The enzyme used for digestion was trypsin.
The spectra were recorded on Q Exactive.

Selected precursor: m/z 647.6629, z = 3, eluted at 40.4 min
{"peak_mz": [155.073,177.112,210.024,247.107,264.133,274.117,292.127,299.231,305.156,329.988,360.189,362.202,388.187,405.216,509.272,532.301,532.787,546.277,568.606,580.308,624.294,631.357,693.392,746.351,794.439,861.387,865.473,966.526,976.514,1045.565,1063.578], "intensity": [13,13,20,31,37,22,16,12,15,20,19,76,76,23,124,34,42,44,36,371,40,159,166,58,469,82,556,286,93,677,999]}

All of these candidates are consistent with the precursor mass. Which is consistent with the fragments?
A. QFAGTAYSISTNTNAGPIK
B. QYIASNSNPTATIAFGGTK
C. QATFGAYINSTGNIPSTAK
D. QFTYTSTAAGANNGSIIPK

Select B (QYIASNSNPTATIAFGGTK). Ion types: b and y; matched: 0 for A, 10 for B, 0 for C and 0 for D.

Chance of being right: 0.99
Annotated peaks:
264.133: a2
274.117: b2-H2O
292.127: b2
362.202: y4
388.187: b3-NH3
405.216: b3
509.272: y5
580.308: y6
693.392: y7
746.351: b7-H2O
794.439: y8
865.473: y9
966.526: y10
1045.565: y11-H2O
1063.578: y11